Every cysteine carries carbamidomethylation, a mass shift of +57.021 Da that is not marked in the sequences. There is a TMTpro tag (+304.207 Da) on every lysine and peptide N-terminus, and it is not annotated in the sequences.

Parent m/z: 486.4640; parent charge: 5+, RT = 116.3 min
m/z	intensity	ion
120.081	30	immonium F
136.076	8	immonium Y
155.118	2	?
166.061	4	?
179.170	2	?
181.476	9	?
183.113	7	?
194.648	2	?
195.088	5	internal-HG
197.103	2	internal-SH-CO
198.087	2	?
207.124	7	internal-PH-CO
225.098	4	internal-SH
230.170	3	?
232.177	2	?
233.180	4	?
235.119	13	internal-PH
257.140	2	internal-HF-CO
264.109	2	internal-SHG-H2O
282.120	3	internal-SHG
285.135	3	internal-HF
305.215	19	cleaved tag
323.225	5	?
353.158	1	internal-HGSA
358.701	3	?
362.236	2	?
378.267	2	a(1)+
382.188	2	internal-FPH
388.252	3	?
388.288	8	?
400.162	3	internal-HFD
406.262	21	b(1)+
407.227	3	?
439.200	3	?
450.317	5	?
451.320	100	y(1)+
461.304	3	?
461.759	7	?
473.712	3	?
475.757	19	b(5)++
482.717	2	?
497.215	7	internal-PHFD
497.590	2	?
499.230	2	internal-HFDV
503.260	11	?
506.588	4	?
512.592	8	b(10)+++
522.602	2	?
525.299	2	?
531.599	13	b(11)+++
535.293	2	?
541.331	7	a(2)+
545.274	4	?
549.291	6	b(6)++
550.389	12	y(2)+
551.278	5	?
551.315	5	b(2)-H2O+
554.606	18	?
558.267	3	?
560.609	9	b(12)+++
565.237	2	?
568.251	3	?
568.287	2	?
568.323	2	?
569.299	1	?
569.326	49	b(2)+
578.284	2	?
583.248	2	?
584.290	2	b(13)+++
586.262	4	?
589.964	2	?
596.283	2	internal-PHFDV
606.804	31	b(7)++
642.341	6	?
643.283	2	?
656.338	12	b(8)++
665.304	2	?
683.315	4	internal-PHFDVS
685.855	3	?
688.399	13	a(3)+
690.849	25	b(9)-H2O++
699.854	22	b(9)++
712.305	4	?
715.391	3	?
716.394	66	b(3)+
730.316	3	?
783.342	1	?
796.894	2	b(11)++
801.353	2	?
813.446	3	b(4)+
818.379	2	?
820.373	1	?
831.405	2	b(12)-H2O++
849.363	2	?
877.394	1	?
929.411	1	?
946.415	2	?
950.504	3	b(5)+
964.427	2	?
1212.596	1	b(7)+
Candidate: TYFPHFDVSHGSAQVK
Estimated probability: 0.99
Not ruled out: -
Mods: only the fixed ones
Chemical formula: C100[13C]14H168N24[15N]4O30
Precursor error: +0.2 ppm
Cleavages seen: 15 of 15
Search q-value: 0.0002
Residues the ladder does not order: none

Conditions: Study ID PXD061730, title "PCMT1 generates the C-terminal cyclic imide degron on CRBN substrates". Species listed for the study: Homo sapiens and Mus musculus. Sample details: run type: fraction series; material: hippocampus; tmt channels: wild type and Crbn knockout mice (4 each); fraction: 10. Proteins were subjected to digestion with trypsin. Peptides were fragmented with HCD and the spectra were recorded on Orbitrap Eclipse.